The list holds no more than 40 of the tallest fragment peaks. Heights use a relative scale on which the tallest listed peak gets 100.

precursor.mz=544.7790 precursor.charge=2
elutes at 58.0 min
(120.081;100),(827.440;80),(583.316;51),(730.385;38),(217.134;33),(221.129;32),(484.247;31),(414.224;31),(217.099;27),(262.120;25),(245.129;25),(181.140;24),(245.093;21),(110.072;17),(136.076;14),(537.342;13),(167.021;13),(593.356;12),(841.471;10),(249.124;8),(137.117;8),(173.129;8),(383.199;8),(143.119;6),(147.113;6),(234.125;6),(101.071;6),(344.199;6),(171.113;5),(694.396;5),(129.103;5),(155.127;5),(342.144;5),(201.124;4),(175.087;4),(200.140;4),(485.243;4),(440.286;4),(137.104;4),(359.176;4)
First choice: FNPFVTSDR[Label:13C(6)]
Confidence in the match: firm, 99%
Next best: none
PTMs: a heavy SILAC label on R9 | Chemical formula: C43[13C]6H71N13O15 | Precursor mass error: +3.7 ppm | Backbone bonds with an ion: 6 of 8 | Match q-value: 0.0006 | Observed mass: 1087.543 Da
Ion assignments: 120.08 -> immonium F, 173.13 -> int VT-CO, 181.14 -> y1, 201.12 -> int VT, 217.13 -> int PF-CO, 234.13 -> a2, 245.09 -> b2-NH3, 245.13 -> int PF, 262.12 -> b2, 342.14 -> b3-NH3, 344.20 -> int PFV, 359.18 -> b3, 383.20 -> y3, 414.22 -> y7++, 484.25 -> y4, 583.32 -> y5, 730.39 -> y6, 827.44 -> y7

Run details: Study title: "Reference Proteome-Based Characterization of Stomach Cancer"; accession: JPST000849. Sample source (organism): Homo sapiens. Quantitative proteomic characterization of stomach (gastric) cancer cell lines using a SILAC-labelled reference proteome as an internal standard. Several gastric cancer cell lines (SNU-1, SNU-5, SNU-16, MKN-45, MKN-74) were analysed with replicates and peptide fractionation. Gastric cancer cell lysates mixed with a heavy SILAC-labelled reference proteome, digested, peptides fractionated, and fractions analysed by LC-MS/MS on a Q Exactive. Sample conditions: strain: SNU-16; material: cells; health: stomach cancer; fraction: fraction 6. Digest: trypsin. Which instrument and fragmentation? Q Exactive and HCD.